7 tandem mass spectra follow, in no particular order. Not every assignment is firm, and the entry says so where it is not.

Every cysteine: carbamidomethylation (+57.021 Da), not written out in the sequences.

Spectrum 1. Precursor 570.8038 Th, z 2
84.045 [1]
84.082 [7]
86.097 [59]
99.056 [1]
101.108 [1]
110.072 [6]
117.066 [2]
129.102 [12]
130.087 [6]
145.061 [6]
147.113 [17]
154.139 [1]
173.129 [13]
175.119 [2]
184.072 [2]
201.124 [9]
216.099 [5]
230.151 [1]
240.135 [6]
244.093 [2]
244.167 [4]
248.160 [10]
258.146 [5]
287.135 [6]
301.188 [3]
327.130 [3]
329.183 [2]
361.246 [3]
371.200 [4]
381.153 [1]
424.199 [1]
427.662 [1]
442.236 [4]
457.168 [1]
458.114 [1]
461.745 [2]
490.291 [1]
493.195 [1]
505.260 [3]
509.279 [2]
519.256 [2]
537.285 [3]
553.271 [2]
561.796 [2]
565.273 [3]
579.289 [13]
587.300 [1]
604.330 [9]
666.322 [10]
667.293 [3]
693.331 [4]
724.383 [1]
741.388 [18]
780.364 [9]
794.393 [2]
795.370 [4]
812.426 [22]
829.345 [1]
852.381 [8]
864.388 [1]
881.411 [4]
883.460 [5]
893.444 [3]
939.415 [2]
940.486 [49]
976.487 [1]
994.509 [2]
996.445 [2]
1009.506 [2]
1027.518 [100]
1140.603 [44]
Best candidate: ISGAAHNELTK
Confidence: 0.99
Mods: none
Elemental formula: C48H81N15O17
Precursor neutral mass: 1139.593 Da
Residues the ladder does not order: none
Assigned peaks: 84.05 imm(E-H2O), 84.08 imm(K-NH3), 86.10 imm(L/I), 101.11 imm(K), 110.07 imm(H), 117.07 int(SG-CO), 129.10 y1-H2O, 130.09 y1-NH3, 145.06 int(SG), 147.11 y1, 173.13 a2, 201.12 b2, 216.10 int(SGA), 230.15 a3, 240.14 b3-H2O, 244.09 int(NE), 248.16 y2, 258.15 b3, 287.14 int(SGAA), 301.19 a4, 329.18 b4, 361.25 y3, 371.20 y6^2+, 381.15 int(HNE), 442.24 y8^2+, 461.75 y9-H2O^2+, 490.29 y4, 505.26 y10-H2O^2+, 537.29 b6, 561.80 precursor-H2O^2+, 587.30 y5-NH3, 604.33 y5, 741.39 y6, 780.36 b8, 812.43 y7, 883.46 y8, 893.44 b9, 940.49 y9, 976.49 b10-H2O, 994.51 b10, 1009.51 y10-H2O, 1027.52 y10, 1140.60 precursor

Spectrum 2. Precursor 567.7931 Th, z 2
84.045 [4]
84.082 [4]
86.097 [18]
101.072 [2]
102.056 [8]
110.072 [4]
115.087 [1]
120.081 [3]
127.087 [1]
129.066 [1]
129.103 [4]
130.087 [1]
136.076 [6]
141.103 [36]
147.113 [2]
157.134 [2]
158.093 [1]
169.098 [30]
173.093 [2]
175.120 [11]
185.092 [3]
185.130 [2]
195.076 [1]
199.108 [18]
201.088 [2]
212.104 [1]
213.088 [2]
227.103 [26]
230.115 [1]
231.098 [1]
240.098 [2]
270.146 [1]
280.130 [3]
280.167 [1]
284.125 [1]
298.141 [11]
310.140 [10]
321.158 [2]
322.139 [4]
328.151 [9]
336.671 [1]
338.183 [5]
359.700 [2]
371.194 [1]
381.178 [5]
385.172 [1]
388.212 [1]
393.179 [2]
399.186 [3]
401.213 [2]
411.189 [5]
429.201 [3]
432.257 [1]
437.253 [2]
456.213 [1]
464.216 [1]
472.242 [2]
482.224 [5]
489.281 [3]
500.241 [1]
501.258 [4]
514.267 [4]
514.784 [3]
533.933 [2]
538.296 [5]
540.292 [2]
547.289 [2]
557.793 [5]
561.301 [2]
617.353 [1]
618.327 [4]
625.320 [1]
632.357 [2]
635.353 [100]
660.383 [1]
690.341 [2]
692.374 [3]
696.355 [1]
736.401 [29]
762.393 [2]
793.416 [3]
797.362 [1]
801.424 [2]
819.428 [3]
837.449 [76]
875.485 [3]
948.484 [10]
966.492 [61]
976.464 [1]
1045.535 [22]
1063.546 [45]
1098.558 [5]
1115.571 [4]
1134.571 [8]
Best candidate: APETTPTVYR
Confidence: 0.99
Mods: none
Elemental formula: C50H79N13O17
Precursor neutral mass: 1133.572 Da
Residues the ladder does not order: none
Assigned peaks: 84.05 imm(E-H2O), 102.06 imm(E), 136.08 imm(Y), 141.10 a2, 158.09 y1-NH3, 169.10 b2, 175.12 y1, 199.11 int(TP), 213.09 int(ET-H2O), 227.10 int(PE), 231.10 int(ET), 270.15 a3, 280.13 b3-H2O, 298.14 b3, 310.14 int(PET-H2O), 321.16 y2-NH3, 328.15 int(PET), 338.18 y2, 359.70 y6-H2O^2+, 371.19 a4, 381.18 b4-H2O, 399.19 b4, 429.20 int(PETT), 437.25 y3, 472.24 a5, 482.22 b5-H2O, 500.24 b5, 538.30 y4, 618.33 y5-NH3, 635.35 y5, 736.40 y6, 837.45 y7, 948.48 y8-H2O, 966.49 y8, 1045.54 y9-H2O, 1063.55 y9

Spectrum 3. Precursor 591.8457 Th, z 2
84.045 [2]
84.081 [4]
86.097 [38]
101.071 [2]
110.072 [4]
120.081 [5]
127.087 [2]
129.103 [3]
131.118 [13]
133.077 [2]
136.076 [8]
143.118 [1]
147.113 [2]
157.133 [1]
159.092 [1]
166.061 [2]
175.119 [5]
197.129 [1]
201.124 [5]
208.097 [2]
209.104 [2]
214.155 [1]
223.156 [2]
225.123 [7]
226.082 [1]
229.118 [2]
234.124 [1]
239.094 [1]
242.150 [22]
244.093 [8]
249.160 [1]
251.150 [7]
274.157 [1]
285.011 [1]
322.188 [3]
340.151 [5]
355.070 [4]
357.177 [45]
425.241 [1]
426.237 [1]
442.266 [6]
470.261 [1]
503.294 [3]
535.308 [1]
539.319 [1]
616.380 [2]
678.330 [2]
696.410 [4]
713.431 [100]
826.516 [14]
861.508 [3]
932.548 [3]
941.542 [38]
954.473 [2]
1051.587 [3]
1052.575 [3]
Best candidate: LQDIPLSQIR
Confidence: 0.99
Mods: none
Elemental formula: C52H91N15O16
Precursor neutral mass: 1181.677 Da
Residues the ladder does not order: S7-I9
Assigned peaks: 84.05 imm(Q-NH3), 86.10 imm(L/I), 101.07 imm(Q), 175.12 y1, 201.12 int(LS), 214.16 a2, 225.12 b2-NH3, 229.12 int(DI), 242.15 b2, 244.09 int(QD), 340.15 b3-NH3, 357.18 b3, 426.24 int(PLSQ), 442.27 a4, 470.26 b4, 503.29 y4, 535.31 y9^2+, 539.32 int(PLSQI), 616.38 y5, 696.41 y6-NH3, 713.43 y6, 826.52 y7, 941.54 y8, 1051.59 y9-H2O, 1052.58 y9-NH3

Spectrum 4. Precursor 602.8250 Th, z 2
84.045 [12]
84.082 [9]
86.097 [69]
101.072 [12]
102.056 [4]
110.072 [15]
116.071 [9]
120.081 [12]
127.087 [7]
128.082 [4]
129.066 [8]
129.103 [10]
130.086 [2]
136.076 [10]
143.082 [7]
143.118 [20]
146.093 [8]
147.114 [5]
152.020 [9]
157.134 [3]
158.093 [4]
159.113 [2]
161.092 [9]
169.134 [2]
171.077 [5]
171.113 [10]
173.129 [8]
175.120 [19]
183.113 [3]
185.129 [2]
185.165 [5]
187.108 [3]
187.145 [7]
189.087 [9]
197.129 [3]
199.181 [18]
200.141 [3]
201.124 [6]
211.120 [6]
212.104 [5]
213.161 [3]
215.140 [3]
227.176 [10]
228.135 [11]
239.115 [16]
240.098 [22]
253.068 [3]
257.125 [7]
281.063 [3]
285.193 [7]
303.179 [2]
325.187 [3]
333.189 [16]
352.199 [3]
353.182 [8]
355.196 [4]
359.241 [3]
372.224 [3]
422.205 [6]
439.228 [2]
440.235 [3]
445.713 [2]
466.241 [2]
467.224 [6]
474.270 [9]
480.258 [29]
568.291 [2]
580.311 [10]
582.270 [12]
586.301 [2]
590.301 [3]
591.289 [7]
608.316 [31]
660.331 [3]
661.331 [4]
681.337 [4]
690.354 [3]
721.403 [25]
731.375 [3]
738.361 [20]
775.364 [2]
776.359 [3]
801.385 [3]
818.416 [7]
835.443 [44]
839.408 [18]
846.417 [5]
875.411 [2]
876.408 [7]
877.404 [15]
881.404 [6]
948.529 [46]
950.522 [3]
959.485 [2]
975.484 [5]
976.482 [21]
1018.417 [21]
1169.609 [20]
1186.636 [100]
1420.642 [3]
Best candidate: QQLNLQFGTR
Confidence: 0.99
Mods: none
Elemental formula: C52H85N17O16
Precursor neutral mass: 1203.635 Da
Residues the ladder does not order: G8-T9
Assigned peaks: 84.05 imm(Q-NH3), 86.10 imm(L/I), 101.07 a1, 120.08 imm(F), 158.09 y1-NH3, 175.12 y1, 239.12 b2-H2O, 240.10 b2-NH3, 257.13 b2, 333.19 y3, 352.20 b3-H2O, 353.18 b3-NH3, 466.24 b4-H2O, 467.22 b4-NH3, 480.26 y4, 580.31 b5-NH3, 590.30 y5-H2O, 591.29 y5-NH3, 608.32 y5, 721.40 y6, 818.42 y7-NH3, 835.44 y7, 948.53 y8

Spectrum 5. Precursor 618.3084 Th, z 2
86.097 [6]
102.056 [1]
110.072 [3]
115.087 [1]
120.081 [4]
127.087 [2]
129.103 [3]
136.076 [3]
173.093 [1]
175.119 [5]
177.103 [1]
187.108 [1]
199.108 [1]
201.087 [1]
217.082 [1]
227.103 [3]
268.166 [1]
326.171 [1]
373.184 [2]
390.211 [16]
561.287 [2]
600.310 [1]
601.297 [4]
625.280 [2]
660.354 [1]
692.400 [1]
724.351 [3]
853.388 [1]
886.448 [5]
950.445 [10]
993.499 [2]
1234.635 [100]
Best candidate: VSVPEVTAM[Oxidation]MR
Confidence: 0.45
Not ruled out: VSVPEVTAMM[Oxidation]R [0.45]
Precursor neutral mass: 1234.602 Da
Assigned peaks, taking the likeliest candidate: 102.06 imm(E), 175.12 y1, 187.11 b2, 268.17 b3-H2O, 625.28 y5, 660.35 y6-CH4SO, 724.35 y6, 853.39 y7, 886.45 y8-CH4SO, 950.45 y8

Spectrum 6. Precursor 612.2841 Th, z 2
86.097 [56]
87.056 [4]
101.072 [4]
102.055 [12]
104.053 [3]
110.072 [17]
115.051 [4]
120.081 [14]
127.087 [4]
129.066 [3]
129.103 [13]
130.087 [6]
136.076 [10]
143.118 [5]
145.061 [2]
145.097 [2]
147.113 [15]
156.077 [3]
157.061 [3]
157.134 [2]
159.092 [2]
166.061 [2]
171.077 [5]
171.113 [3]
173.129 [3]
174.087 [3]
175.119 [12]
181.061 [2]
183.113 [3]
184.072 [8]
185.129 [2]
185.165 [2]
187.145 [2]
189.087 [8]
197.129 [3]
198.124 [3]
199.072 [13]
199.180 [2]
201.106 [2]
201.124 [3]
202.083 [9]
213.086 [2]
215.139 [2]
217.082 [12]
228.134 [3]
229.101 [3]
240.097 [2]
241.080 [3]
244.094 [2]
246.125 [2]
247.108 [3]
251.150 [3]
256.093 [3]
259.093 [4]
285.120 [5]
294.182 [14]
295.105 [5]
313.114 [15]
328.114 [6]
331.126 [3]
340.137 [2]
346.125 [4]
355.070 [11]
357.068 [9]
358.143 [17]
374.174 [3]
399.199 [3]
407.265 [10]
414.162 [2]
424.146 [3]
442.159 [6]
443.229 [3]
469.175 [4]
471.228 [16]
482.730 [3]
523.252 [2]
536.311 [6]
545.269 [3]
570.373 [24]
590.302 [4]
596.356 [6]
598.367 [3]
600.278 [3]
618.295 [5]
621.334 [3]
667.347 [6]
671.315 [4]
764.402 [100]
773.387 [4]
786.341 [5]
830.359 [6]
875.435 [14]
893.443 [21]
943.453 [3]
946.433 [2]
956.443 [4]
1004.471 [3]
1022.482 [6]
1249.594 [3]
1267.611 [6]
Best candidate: GGSEEPMELFK
Confidence: 0.99
Mods: none
Elemental formula: C53H82N12O19S
Precursor neutral mass: 1222.554 Da
Residues the ladder does not order: none
Assigned peaks: 86.10 imm(L/I), 87.06 a2, 102.06 imm(E), 104.05 imm(M), 115.05 b2, 120.08 imm(F), 129.10 y1-H2O, 130.09 y1-NH3, 145.06 int(GS), 147.11 y1, 174.09 a3, 184.07 b3-H2O, 189.09 int(SE-CO), 199.07 int(SE-H2O), 201.11 int(PM-CO), 202.08 b3, 217.08 int(SE), 229.10 int(PM), 241.08 int(EE-H2O), 259.09 int(EE), 294.18 y2, 313.11 b4-H2O, 328.11 int(SEE-H2O), 331.13 b4, 346.13 int(SEE), 358.14 int(EPM), 374.17 int(MEL), 407.27 y3, 442.16 b5-H2O, 471.23 int(PMEL), 536.31 y4, 618.30 int(PMELF), 667.35 y5, 764.40 y6, 875.44 y7-H2O, 893.44 y7, 1004.47 y8-H2O, 1022.48 y8

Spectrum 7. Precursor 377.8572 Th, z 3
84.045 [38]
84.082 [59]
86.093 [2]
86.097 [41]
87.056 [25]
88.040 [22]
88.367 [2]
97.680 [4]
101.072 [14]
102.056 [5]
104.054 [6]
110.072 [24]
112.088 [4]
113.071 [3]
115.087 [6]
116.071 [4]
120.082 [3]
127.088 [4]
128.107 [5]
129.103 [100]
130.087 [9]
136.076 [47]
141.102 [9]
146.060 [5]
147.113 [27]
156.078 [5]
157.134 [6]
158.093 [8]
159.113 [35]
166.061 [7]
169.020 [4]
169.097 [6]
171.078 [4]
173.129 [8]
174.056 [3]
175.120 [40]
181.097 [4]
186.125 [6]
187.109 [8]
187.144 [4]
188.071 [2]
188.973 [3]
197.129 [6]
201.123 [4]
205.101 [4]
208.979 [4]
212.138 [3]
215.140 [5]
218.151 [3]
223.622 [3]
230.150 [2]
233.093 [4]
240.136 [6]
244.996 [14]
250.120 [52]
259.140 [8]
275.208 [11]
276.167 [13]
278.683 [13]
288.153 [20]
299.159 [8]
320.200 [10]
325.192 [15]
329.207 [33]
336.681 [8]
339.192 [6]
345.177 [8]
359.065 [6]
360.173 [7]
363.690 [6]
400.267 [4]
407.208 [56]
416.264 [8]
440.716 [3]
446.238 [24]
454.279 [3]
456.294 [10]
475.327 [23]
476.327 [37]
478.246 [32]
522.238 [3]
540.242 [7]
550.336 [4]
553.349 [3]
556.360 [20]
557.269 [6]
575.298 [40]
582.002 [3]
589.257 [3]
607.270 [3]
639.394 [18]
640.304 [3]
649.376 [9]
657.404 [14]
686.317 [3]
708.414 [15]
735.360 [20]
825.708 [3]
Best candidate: GKENQPAMTR
Confidence: 0.99
Mods: none
Elemental formula: C45H78N16O16S
Precursor neutral mass: 1130.550 Da
Residues the ladder does not order: G1-K2, E3-Q5
Assigned peaks: 84.05 imm(E-H2O), 84.08 imm(K-NH3), 87.06 imm(N), 101.07 imm(Q), 102.06 imm(E), 104.05 imm(M), 112.09 imm(R-NH3), 158.09 y1-NH3, 169.10 b2-NH3, 175.12 y1, 186.13 b2, 259.14 y2-NH3, 276.17 y2, 288.15 y5^2+, 407.21 y3, 478.25 y4, 540.24 b5-NH3, 557.27 b5, 575.30 y5

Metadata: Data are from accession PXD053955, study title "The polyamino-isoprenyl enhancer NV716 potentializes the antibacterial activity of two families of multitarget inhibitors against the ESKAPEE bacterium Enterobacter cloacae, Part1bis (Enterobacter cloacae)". Organism: Enterobacter cloacae. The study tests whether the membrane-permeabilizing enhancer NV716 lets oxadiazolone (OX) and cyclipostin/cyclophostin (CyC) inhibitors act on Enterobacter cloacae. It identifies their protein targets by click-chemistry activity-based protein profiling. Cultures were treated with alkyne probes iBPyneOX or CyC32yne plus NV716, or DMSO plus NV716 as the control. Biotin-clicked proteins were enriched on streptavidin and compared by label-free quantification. Protease used: trypsin. Instrument of acquisition: Q Exactive Plus. Multiply charged fragments may be listed at their singly charged m/z, since the data were charge-deconvoluted.